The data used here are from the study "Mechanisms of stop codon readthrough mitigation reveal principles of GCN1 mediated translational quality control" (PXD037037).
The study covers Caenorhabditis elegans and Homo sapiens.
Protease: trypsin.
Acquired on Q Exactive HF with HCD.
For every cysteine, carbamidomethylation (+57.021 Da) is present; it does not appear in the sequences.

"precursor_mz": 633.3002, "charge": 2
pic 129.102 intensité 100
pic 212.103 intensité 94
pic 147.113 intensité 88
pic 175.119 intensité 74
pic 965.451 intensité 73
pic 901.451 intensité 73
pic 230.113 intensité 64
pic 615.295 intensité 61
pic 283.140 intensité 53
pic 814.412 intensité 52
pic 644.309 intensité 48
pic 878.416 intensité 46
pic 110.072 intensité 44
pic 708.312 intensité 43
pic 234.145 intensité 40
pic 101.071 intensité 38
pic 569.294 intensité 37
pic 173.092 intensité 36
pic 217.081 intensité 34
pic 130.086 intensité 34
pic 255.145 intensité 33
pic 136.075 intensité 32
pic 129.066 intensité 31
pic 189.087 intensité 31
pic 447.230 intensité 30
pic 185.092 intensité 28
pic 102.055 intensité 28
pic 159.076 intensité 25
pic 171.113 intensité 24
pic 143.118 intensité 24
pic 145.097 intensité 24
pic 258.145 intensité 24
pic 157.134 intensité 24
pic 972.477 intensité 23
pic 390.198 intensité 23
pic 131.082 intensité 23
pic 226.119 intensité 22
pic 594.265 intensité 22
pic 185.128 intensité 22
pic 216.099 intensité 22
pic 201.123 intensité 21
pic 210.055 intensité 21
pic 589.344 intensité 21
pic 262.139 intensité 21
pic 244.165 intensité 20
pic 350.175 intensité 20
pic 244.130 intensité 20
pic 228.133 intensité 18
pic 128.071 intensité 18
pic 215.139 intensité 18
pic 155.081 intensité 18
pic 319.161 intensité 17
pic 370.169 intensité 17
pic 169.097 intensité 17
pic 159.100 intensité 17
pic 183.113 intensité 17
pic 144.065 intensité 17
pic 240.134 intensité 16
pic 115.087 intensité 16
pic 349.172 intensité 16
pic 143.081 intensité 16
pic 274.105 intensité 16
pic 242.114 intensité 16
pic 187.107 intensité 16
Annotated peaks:
b3-H2O 212.10
y1 175.12
y9 965.45
y9-CH4SO 901.45
b3 230.11
b4-H2O 283.14
y8-CH4SO 814.41
y6-CH4SO 644.31
y8 878.42
y6 708.31
a2 101.07
b2 129.07
y4 447.23
int. SGL 258.15
int. ATA-H2O 226.12
y5 594.27
int. ASG 216.10
int. ATA 244.13
b5-H2O 370.17
int. SGL-H2O 240.13
Match: GATASGLNM[+15.9949]GNTR [0.99]
Modifications: oxidation on M9
Calculated mass: 1264.5830 Da
Bonds covered: 8 of 12
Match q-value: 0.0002
From protein: CPN-1 (cpn-1, G5EFB5)
Neutral mass: 1264.586 Da
Residues whose order the peaks leave open: G1-A2, G6-L7, G10-T12